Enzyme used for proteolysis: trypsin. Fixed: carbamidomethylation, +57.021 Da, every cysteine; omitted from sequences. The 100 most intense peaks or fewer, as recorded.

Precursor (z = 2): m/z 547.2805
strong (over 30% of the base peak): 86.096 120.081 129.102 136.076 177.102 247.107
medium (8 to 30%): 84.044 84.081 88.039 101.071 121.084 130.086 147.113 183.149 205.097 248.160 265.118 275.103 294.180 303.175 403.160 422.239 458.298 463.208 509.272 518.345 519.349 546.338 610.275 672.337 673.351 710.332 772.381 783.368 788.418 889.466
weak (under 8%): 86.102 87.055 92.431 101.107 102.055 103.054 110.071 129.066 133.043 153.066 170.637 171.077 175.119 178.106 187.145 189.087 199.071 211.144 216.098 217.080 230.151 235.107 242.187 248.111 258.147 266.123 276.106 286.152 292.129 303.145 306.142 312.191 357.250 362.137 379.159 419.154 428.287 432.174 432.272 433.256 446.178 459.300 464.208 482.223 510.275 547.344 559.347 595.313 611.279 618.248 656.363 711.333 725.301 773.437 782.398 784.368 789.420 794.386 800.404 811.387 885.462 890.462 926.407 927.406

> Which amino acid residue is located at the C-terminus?
That is lysine (K).

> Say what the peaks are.
120.08: imm. F | 177.10: a2 | 86.10: imm. L/I | 129.10: y1-H2O | 147.11: y1 | 84.08: imm. K-NH3 | 458.30: y4 | 130.09: y1-NH3 | 88.04: imm. D | 205.10: b2 | 294.18: TPL-H2O internal | 403.16: b4-H2O | 889.47: y8 | 788.42: y7 | 248.16: y2 | 121.08: imm. F 13C | 178.11: a2 13C | 559.35: y5 | 312.19: TPL internal | 230.15: y2-H2O | 890.46: y8 13C | 459.30: y4 13C | 618.25: b6-H2O | 789.42: y7 13C | 656.36: y6-NH3 | 306.14: b3 | 432.17: TDNT internal | 87.06: imm. N | 101.11: imm. K

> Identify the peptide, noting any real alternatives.
#1 GFTDNTPLTK (very strong)